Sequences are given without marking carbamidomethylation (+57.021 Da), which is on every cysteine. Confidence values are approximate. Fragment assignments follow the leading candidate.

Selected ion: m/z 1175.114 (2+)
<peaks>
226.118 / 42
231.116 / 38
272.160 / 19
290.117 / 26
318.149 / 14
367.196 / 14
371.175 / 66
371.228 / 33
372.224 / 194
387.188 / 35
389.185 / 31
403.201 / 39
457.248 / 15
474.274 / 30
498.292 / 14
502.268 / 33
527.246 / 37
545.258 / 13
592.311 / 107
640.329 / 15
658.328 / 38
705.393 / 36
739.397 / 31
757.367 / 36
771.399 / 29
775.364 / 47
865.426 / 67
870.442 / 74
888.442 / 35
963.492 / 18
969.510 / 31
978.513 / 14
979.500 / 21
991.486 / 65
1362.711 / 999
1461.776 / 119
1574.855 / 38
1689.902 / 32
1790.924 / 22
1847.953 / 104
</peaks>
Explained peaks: 226.118: internal PQ | 231.116: b2 | 272.160: internal SAL | 290.117: internal MSA | 318.149: b3 | 371.175: b4-18 | 372.224: y3 | 387.188: internal LGTD | 389.185: b4 | 403.201: internal MSAL | 474.274: a5 | 498.292: internal PSSIL | 502.268: b5 | 592.311: y5 | 705.393: y6 | 775.364: b8 | 865.426: y7 | 870.442: b9-18 | 888.442: b9 | 969.510: b10-18 | 978.513: y8 | 1362.711: y12 | 1461.776: y13 | 1574.855: y14 | 1689.902: y15 | 1790.924: y16 | 1847.953: y17
First choice: VMSALGTDLVPSSILCIGYPQK
ID confidence: 0.99
Chemical formula: C104H173N25O32S2
Calculated mass: 2348.2120 Da
Matched intensity: 86%
Bond coverage: 14 of 21

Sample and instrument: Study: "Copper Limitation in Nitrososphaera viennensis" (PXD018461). The sample was obtained from Nitrososphaera viennensis EN76. Experimental condition: strain: EN76; material: cells; treatment: copper limitation (TETA chelator); time: 13 days; extract: TRIzol protein extract. Proteolysis was carried out with trypsin. Instrument: Q Exactive Plus. Peaks come from MaxQuant's processed lists, in which most multiply charged fragments are given as 1+.